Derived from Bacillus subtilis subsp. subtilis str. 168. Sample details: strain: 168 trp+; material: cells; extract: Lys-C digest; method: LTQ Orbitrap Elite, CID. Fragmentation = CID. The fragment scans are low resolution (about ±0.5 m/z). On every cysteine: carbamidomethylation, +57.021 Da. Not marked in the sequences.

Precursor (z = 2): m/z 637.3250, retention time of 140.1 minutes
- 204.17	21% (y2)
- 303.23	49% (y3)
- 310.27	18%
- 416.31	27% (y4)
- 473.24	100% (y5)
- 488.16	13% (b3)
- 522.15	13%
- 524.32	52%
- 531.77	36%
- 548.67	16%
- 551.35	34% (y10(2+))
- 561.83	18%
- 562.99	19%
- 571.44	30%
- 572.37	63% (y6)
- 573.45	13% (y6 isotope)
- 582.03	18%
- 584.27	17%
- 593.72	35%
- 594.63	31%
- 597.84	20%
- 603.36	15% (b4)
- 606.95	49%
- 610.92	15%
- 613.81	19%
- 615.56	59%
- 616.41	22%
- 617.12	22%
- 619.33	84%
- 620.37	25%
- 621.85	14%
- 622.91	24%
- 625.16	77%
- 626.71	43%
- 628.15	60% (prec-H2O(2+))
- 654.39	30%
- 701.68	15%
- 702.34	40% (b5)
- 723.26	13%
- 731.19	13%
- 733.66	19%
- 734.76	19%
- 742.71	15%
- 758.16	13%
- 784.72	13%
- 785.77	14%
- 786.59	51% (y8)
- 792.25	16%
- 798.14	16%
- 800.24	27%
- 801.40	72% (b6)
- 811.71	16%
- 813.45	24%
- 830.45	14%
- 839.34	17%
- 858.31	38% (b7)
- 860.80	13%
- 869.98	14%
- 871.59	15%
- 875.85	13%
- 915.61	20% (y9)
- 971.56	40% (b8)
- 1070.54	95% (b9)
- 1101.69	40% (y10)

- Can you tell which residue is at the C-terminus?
  K, lysine.

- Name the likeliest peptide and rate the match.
  [+43.0058]-EWEDVVGLVGK
Certainty: 90%
Alternative assignments: n/a

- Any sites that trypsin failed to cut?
  Missed sites: 0.